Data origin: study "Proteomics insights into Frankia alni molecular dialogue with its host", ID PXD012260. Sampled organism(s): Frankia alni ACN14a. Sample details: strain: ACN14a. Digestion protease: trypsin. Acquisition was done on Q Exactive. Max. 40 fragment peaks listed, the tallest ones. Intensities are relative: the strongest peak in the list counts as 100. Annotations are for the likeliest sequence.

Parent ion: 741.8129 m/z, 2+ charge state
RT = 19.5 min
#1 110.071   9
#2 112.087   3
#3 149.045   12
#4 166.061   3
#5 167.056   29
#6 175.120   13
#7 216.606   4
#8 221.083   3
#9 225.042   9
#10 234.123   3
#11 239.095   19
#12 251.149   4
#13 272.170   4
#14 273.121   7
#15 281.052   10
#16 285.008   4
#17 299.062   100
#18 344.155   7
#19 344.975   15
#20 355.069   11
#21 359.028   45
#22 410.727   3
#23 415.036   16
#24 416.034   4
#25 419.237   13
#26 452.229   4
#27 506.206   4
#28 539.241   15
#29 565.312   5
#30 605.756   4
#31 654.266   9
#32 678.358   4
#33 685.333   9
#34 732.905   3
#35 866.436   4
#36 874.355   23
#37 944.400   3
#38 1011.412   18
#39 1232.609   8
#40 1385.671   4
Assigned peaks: 110.071 is Imm-H, 112.087 is Imm-R-NH3, 175.120 is y1, 273.121 is b3, 344.155 is b4, 506.206 is y8++, 539.241 is y4, 605.756 is y10++, 654.266 is y5, 874.355 is y7, 944.400 is b9, 1011.412 is y8
Peptide call: TGNAQHGYDGFC(cam)R - 99%
Mods: carbamidomethylation on C12 | Calculated monoisotopic mass: 1481.6106 Da | Intensity explained: 25% | Species: Frankia alni | Neutral mass: 1481.611 Da